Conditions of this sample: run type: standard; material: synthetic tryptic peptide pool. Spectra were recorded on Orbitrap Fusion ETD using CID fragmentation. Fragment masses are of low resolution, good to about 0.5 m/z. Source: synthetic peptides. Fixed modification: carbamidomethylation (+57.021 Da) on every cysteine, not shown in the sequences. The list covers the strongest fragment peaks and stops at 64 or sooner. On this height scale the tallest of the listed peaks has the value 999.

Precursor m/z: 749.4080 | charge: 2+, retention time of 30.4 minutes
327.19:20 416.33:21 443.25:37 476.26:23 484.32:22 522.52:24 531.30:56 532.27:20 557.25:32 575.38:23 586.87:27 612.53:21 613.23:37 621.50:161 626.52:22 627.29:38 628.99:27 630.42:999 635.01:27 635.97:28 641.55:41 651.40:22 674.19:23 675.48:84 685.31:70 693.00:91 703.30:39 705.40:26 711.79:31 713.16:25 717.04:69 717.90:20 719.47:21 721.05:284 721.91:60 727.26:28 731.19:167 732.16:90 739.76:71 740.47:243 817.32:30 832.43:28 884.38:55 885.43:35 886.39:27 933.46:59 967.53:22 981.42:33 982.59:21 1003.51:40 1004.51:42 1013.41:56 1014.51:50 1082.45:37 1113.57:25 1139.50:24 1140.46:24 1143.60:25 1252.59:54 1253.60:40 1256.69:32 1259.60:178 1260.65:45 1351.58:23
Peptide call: LQLEQQQVDLQR
Reliability: 99%
Mods: none
Calculated mass: 1496.7947 Da
Precursor mass error: +4.5 ppm
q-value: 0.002
Measured neutral mass: 1496.801 Da
Peptide ends: one end was not made by the enzyme
Order not shown by the fragments: L10-R12
Fragment matches: 327.19 is a3; 416.33 is y3; 484.32 is b4; 531.30 is y4; 532.27 is y4+i; 630.42 is y5; 693.00 is y11²⁺; 967.53 is b8; 1082.45 is b9; 1143.60 is y9; 1256.69 is y10